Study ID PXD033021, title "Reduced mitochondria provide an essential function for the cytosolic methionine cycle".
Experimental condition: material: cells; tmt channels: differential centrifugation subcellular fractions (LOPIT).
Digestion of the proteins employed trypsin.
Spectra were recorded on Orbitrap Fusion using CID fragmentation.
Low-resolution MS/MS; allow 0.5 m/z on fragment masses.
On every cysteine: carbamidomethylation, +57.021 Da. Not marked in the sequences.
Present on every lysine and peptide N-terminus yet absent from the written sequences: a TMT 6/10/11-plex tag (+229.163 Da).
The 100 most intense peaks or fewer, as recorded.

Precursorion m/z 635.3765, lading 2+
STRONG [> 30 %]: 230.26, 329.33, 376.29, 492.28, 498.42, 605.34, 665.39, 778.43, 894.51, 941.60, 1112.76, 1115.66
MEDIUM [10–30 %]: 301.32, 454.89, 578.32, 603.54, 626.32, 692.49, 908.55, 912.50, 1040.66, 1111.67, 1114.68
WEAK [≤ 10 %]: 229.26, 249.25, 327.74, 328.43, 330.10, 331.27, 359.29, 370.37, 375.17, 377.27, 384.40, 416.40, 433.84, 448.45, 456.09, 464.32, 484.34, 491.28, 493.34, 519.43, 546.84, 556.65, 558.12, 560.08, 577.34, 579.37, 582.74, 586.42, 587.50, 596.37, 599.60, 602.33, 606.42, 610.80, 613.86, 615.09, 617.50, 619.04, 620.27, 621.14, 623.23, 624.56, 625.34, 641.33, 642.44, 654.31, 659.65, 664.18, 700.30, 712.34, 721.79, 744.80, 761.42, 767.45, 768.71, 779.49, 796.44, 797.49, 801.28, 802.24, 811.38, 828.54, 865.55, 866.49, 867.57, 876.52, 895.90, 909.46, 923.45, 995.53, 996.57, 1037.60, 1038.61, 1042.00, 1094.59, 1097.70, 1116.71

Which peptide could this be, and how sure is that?
VYISSDK (99%)

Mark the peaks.
ion	m/z
y1	376.29
y2	491.28
y3	578.32
y4	665.39
y5	778.43
y6	941.60
b1	329.33
b2	492.28
b3	605.34
b4	692.49
b5	779.49
b6	894.51
y1-NH3	359.29
y6-H2O	923.45
b6-H2O	876.52
a1	301.32
a2	464.32
a3	577.34
a6	866.49
p-H2O++	626.32
y1 isotope	377.27
b2 isotope	493.34
y3 isotope	579.37
b3 isotope	606.42

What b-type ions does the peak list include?
b1, b2, b3, b4, b5 and b6.

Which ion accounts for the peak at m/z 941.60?
The peak at m/z 941.60 is y6: the last 6 residues (YISSDK), charge 1+.

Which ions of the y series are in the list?
y1, y2, y3, y4, y5 and y6.

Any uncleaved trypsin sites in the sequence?
None.